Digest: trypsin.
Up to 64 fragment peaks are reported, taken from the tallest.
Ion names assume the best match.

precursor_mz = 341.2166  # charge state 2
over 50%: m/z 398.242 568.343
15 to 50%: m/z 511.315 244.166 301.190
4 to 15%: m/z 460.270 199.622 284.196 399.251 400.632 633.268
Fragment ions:
mz,ion
244.166,y2+ +PK
301.190,y3+ +G
398.242,y4+ +P
199.622,y4++
511.315,y5+ +I
568.343,y6+ +G
284.196,b3+ +LGI
399.251,y4+ M+1
Interpretation: LGIPGPK
Est. probability: 75%
Also possible: LGLPPGK 15%
Another sequence also explains some of the peaks.
Neutral mass: 680.419 Da